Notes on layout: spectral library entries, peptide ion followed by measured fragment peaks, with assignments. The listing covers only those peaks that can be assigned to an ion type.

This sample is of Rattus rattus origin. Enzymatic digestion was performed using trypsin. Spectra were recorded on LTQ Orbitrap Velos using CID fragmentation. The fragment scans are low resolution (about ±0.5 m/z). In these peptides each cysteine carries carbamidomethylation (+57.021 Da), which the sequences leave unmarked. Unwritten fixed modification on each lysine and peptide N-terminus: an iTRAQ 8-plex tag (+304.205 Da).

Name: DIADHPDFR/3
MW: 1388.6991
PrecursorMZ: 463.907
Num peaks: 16
175.1 3 y(1)
305.3 11 y(2)-NH3
322.3 93 y(2)
336.4 10 y(5)^2
420.4 43 b(1)
421.3 5 b(1)+i
429.0 24 b(5)^2
437.3 5 y(3)
485.8 10 y(8)^2
525.8 14 b(7)-H2O^2
533.3 29 b(2)
534.5 100 b(7)^2 or y(4)
604.4 7 b(3)
671.4 4 y(5)
719.4 28 b(4)
720.4 7 b(4)+i
Estimated probability: 0.99